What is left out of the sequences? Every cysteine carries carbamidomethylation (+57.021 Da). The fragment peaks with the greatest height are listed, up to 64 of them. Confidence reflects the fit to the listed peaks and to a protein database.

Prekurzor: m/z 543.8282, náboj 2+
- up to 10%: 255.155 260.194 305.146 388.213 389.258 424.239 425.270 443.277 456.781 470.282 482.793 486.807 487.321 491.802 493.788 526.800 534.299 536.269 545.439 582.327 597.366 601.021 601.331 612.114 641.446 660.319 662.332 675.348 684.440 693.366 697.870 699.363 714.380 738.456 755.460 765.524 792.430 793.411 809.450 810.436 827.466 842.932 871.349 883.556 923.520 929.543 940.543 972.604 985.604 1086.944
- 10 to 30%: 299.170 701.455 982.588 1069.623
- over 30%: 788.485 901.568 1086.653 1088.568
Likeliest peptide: NALSK[hydroxyisobutyryl]NLLK 90%
Monoisotopic mass: 1085.6445 Da | Matched intensity: 65% | Cleavages seen: 8 of 8 | Species: Mus musculus | Neutral mass: 1085.642 Da
Labelled peaks:
mz,ion
260.194,y2
299.170,b3
486.807,y8^2
487.321,y4
582.327,b5-H2O
701.455,y5
714.380,b6
788.485,y6
809.450,b7-H2O
810.436,b7-NH3
827.466,b7
883.556,y7-H2O
901.568,y7
923.520,b8-NH3
940.543,b8
972.604,y8
1086.653,parent

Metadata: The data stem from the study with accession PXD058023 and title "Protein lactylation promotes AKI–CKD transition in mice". Organism(s): Mus musculus. Recorded for this sample: material: kidney. Enzyme used for proteolysis: trypsin. Analysis was carried out on timsTOF Pro. Fragments with a clear isotope pattern were recalculated as singly charged ions.